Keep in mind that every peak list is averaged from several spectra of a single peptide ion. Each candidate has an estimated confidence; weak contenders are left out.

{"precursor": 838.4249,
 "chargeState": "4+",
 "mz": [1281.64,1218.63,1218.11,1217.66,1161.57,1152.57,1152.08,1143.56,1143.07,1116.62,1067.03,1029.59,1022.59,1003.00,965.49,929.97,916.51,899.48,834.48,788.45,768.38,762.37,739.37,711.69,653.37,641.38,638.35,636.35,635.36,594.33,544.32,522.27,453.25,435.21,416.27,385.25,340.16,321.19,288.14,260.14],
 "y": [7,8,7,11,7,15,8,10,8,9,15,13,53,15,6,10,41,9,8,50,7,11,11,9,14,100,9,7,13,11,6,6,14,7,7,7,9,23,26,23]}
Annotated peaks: 641.38 [y5], 788.45 [y6], 916.51 [y7], 288.14 [b2], 321.19 [y5 2+], 260.14 [a2], 1152.57 [b20-H2O 2+], 1003.00 [b17 2+], 1029.59 [y8], 1217.66 [y10], 1116.62 [y9], 899.48 [y7-NH3], 1161.57 [b20 2+], 1218.11 [b21 2+], 435.21 [b3], 416.27 [y3], 544.32 [y4]
Peptide matches:
  TWFAADKTGFHMLHTLFQ(+0.98)TSLQFPQIQR | 90%
From protein: Fumarate reductase flavoprotein subunit (frdA, P00363)
Position in protein: 125-152
Residues whose order the peaks leave open: T1-W2, A4-F17, I26-R28

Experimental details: The sample was taken from Escherichia coli. MS2 fragmentation method: HCD.